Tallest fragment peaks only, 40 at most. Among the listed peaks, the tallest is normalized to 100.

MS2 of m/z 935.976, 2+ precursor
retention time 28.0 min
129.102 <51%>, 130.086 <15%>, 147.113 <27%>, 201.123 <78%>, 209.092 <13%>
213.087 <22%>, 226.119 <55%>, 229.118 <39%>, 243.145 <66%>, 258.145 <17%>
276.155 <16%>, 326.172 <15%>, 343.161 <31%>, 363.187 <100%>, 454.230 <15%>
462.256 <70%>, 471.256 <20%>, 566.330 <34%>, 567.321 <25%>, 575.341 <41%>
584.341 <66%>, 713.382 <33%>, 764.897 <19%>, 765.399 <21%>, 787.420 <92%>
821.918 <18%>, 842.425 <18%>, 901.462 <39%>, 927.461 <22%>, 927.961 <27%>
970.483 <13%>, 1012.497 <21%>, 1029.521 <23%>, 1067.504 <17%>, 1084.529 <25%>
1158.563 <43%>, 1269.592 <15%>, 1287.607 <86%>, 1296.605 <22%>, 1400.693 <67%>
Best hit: DINKLEEQNPDIVSEK
Confidence: 99%
Mods: none; Bond coverage: 13 of 15; Protein: Tyrosine-protein kinase JAK1 (JAK1, P23458); Location: 844-859; Neutral mass: 1869.937 Da; Stretches of unproven order: D1-I2, P10-D11
Fragment annotation: 147.113 (y1), 276.155 (y2), 363.187 (y3), 462.256 (y4), 575.341 (y5), 787.420 (y7), 901.462 (y8), 1029.521 (y9), 1158.563 (y10), 1287.607 (y11), 1400.693 (y12), 764.897 (y13++), 821.918 (y14++), 229.118 (b2), 343.161 (b3), 471.256 (b4), 584.341 (b5), 713.382 (b6), 842.425 (b7), 970.483 (b8), 1084.529 (b9), 1296.605 (b11), 129.102 (y1-H2O), 130.086 (y1-NH3), 258.145 (y2-H2O), 1012.497 (y9-NH3), 1269.592 (y11-H2O), 454.230 (b4-NH3), 566.330 (b5-H2O), 1067.504 (b9-NH3), 201.123 (a2), 927.461 (p-NH3++), 213.087 (internal-PD), 243.145 (internal-NK), 326.172 (internal-PDI), 765.399 (y13++ isotope), 927.961 (p-NH3++ isotope)

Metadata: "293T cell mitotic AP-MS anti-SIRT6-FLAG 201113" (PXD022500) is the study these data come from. Sampled organism(s): Homo sapiens. Sample conditions: strain: HEK293T; material: cells; treatment: paclitaxel (mitotic arrest); time: mitosis; medium: DMEM with 10% fetal bovine serum; extract: anti-FLAG immunoprecipitation, in-gel digest. Enzymatic digestion was performed using trypsin. Acquired on Q Exactive HF with HCD.